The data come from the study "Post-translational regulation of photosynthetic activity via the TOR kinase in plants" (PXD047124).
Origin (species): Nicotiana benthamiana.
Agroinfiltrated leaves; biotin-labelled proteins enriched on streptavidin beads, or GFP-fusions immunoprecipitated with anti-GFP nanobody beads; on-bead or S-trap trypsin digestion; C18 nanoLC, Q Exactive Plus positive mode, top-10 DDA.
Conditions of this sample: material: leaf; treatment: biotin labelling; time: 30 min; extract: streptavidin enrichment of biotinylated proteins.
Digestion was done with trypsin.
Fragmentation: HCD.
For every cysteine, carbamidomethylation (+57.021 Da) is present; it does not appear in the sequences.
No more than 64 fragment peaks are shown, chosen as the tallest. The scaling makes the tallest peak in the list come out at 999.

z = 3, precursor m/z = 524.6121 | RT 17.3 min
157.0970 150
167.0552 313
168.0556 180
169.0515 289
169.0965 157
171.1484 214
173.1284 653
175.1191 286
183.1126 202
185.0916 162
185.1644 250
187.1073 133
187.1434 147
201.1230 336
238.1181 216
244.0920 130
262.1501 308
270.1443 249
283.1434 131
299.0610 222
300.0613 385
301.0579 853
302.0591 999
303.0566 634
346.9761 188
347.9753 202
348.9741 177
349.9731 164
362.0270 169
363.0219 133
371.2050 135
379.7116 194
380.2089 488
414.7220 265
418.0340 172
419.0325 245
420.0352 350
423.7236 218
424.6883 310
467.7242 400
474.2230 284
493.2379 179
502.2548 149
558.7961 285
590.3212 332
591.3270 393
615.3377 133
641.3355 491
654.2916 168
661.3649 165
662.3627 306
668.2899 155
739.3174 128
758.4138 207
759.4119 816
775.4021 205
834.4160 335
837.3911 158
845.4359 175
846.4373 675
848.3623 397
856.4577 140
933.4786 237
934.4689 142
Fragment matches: 175.1191 = y1, 262.1501 = y2, 641.3355 = y7, 856.4577 = y9, 502.2548 = y10^2+, 558.7961 = y11^2+, 615.3377 = y12^2+, 187.1073 = a2
Candidates, best first:
- VDQIIM(+15.99)SKPAGGPSR (90%)
Mass error: +0.5 ppm; Explained intensity: 11%; Cleavages seen: 7 of 14; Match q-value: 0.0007; Observed mass: 1570.814 Da; Residues the ladder does not order: V1-Q3, S7-K8, P9-P13